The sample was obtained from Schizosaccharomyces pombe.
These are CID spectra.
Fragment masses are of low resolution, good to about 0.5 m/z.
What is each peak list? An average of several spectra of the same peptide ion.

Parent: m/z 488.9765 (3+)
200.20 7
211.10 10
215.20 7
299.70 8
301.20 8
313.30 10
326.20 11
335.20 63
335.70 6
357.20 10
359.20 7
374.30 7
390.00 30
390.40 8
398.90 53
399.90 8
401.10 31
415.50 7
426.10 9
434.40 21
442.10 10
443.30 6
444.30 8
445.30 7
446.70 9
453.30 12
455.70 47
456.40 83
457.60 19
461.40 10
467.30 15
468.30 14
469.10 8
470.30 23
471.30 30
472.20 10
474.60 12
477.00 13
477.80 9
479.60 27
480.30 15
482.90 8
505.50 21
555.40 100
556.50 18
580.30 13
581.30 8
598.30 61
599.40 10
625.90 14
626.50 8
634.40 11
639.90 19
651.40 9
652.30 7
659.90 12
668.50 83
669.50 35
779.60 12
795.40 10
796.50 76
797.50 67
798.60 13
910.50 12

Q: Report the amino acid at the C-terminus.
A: K = lysine.

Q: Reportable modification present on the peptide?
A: No modification to report.

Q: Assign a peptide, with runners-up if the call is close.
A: LTAAQIAQIVPVIK
Posterior probability: 99%

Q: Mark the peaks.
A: 555.40 -> y5+ | 456.40 -> y4+ | 668.50 -> y6+ | 796.50 -> y7+ | 335.20 -> b7++ | 598.30 -> b6+ | 398.90 -> y7++ | 455.70 -> b9++ | 505.50 -> b10++ | 434.40 -> y8++ | 556.50 -> y5+ isotope | 467.30 -> b5-H2O+ | 625.90 -> y12++ | 580.30 -> b6-H2O+ | 910.50 -> b9+ | 659.90 -> b13++ | 357.20 -> b4+ | 599.40 -> b6+ isotope | 215.20 -> b2+ | 359.20 -> y3+